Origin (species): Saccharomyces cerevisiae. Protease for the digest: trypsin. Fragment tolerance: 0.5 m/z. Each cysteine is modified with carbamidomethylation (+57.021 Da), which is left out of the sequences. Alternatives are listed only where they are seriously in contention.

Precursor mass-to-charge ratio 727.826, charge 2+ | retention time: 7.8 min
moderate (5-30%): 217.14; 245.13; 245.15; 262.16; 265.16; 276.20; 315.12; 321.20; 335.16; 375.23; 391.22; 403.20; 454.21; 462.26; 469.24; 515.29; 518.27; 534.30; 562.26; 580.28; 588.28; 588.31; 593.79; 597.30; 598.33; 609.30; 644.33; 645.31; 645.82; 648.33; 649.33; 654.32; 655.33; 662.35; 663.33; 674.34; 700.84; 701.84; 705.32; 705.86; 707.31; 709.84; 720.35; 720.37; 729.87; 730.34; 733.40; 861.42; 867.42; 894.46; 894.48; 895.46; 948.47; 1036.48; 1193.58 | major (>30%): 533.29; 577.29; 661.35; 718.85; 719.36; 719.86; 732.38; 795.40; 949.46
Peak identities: 718.85: precursor-H2O^2, 533.29: y5, 732.38: y7, 661.35: y6, 577.29: b6-NH3, 597.30: y12^2, 391.22: y3, 403.20: b4-NH3, 534.30: y5 iso1, 262.16: b2, 462.26: y4, 894.46: a9, 948.47: y9, 705.32: b7-H2O, 276.20: y2, 654.32: y13^2, 733.40: y7 iso1, 335.16: a3, 861.42: y8, 1036.48: a11, 1193.58: y12, 644.33: y6-NH3, 518.27: y10^2, 662.35: y6 iso1, 515.29: y5-H2O, 245.15: b2-NH3
Putative peptide: FNTGSSEAQAADEK (very strong, 99%)
Modifications: none; Formula: C59H91N17O26; Calculated mass: 1453.6321 Da; Explained intensity: 44%; Bond coverage: 11 of 13; Protein match: SEH-associated protein 4 (SEA4, P38164); Species: Saccharomyces cerevisiae; Order taken from the database: T3-G4, E13-K14